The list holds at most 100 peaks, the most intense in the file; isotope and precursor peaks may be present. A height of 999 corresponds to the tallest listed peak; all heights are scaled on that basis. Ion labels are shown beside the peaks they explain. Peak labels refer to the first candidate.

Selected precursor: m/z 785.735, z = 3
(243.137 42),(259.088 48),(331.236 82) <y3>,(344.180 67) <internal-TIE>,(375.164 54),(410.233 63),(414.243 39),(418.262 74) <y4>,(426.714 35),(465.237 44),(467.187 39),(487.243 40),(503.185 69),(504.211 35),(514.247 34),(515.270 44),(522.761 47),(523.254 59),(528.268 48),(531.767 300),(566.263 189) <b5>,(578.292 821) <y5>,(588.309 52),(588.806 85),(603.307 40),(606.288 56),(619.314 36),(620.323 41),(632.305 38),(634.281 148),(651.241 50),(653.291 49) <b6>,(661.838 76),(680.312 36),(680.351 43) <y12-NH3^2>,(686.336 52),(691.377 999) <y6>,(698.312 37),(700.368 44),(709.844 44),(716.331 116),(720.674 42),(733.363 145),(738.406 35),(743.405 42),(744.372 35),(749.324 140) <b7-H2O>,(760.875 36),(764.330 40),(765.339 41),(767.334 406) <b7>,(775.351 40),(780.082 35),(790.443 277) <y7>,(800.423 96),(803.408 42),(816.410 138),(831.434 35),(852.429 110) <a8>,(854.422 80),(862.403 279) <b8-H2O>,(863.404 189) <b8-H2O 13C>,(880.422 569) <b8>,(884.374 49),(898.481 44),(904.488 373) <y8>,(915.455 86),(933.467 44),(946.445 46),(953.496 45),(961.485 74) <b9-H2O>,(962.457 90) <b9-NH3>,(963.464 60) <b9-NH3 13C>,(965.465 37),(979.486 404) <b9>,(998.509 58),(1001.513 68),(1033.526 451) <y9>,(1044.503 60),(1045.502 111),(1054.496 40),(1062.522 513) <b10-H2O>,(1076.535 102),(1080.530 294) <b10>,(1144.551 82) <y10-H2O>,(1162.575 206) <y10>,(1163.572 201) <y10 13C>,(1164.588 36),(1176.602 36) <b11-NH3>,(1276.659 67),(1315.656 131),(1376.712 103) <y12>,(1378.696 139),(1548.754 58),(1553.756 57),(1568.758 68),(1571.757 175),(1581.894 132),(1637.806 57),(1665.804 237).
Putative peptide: VFTM[Oxidation]ASNLVTIEENVIC[Carbamidomethyl]SALK
Confidence: almost certain
Modified residues: oxidation on M4 and carbamidomethylation on C17
Explained intensity: 60%
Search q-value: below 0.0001
Observed mass: 2354.183 Da
Residues the ladder does not order: V1-A5, A19-K21

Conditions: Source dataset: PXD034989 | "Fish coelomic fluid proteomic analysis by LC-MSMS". Protease for the digest: trypsin. Source instrument: timsTOF Pro.